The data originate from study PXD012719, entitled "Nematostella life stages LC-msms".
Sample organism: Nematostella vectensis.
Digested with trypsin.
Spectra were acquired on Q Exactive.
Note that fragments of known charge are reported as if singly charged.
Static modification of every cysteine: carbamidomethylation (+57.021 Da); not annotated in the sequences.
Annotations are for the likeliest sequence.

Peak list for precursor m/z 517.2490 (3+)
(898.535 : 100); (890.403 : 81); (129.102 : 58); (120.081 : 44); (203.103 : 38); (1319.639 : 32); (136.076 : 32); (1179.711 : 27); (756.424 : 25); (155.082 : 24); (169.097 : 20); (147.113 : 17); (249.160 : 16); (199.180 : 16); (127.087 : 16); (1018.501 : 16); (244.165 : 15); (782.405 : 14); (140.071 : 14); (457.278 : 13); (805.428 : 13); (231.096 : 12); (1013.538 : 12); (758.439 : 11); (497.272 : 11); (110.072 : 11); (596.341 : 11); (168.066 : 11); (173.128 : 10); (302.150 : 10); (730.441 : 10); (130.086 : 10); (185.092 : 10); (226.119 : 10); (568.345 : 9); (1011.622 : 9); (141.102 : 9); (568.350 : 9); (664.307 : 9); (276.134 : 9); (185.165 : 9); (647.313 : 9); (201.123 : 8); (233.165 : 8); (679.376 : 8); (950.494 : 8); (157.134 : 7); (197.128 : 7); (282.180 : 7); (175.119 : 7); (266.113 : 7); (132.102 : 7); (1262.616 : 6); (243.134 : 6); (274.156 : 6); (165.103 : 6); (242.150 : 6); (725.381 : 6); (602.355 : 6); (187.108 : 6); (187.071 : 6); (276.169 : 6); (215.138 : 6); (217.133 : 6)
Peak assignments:
m/z 664.307: y4
m/z 890.403: y6
m/z 1018.501: y7
m/z 1262.616: y9
m/z 1319.639: y10
m/z 231.096: b2
m/z 203.103: a2
m/z 302.150: internal-GPF
m/z 120.081: imm(F)
m/z 136.076: imm(Y)
Shortlist:
#1 TEGPFKPEYYRY: 90%
Modifications: none; Chemical formula: C74H100N16O21; Calculated monoisotopic mass: 1548.7249 Da; Precursor error: +0.2 ppm; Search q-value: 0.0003; Species: Nematostella vectensis; Neutral mass: 1548.725 Da; Order taken from the database: T1-E2, P4-F5, P7-E8, Y9-Y12